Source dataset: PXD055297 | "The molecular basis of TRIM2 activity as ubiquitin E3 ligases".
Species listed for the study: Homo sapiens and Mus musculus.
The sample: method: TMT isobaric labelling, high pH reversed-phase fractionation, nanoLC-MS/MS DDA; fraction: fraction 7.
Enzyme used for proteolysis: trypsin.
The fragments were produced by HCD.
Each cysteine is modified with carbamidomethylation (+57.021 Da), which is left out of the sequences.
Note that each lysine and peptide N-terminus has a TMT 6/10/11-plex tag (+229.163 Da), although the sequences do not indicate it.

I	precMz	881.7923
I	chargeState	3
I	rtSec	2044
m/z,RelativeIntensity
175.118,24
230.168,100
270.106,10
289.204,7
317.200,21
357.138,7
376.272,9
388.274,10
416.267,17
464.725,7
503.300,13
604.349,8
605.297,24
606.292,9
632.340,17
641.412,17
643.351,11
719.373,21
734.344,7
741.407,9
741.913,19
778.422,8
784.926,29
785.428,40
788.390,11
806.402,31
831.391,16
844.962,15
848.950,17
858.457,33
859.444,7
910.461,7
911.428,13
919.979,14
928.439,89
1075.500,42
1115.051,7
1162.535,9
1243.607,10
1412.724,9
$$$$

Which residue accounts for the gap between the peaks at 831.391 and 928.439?
The spacing of 97.048 matches proline (P), whose residue mass is 97.053.

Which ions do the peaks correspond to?
175.12 -> y1 +R; 605.30 -> y7; 734.34 -> y8 +E; 831.39 -> y9 +P; 928.44 -> y10 +P; 464.73 -> y10++; 643.35 -> y11++ +K; 741.41 -> y13++ +PV; 784.93 -> y14++ +S; 317.20 -> b1 +S; 416.27 -> b2 +V; 503.30 -> b3 +S; 632.34 -> b4 +E; 719.37 -> b5 +S; 806.40 -> b6 +S; 1075.50 -> b9 +PGD; 1162.54 -> b10 +S; 858.46 -> b13++ +PVK; 910.46 -> y17-H2O++; 788.39 -> b6-H2O; 289.20 -> a1; 388.27 -> a2; 604.35 -> a4; 270.11 -> PGD internal; 357.14 -> SPGD internal; 641.41 -> SPVK internal; 230.17 -> intact tag; 785.43 -> y14++ isotope

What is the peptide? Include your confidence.
SVSESSPGDSPVKPPEGSSGAAR [high, 99%]

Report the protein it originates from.
Caskin-1 (Caskin1, Q6P9K8, Mus musculus), residues 423 to 445.